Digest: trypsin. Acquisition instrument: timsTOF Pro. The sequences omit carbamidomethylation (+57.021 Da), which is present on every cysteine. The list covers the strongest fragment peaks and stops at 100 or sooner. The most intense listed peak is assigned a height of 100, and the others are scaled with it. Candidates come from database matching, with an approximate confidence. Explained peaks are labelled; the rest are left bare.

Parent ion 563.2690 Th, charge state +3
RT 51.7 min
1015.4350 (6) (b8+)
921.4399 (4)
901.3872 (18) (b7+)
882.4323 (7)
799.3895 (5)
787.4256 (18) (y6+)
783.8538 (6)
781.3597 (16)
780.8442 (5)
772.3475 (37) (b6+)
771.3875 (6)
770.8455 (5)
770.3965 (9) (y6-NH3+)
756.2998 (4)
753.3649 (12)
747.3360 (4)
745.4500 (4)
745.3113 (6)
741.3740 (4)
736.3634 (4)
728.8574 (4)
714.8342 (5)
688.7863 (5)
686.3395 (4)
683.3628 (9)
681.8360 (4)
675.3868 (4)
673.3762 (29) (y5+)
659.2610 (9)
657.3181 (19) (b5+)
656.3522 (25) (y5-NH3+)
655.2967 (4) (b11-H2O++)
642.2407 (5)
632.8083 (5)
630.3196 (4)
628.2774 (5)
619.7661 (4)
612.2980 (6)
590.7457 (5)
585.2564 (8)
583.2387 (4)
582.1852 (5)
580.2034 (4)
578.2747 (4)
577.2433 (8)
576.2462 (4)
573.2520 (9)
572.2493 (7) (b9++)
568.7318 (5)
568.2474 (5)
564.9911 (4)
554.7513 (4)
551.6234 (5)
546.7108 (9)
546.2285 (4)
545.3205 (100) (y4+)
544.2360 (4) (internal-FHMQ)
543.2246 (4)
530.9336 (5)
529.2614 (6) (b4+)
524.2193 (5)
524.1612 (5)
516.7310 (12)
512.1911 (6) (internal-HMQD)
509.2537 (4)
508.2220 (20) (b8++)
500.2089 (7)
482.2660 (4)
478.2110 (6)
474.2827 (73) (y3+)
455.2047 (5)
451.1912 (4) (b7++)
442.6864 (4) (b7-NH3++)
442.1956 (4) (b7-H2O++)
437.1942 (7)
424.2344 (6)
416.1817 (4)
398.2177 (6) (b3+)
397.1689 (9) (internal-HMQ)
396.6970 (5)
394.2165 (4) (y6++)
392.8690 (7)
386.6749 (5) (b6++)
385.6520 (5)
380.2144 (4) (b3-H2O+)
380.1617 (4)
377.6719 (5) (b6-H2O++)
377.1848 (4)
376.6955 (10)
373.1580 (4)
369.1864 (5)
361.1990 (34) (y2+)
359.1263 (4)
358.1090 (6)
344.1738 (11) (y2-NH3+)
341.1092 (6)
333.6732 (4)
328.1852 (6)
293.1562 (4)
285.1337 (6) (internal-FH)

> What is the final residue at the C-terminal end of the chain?
Arginine (R)

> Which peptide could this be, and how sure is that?
LFHMQDENQALWR (0.99)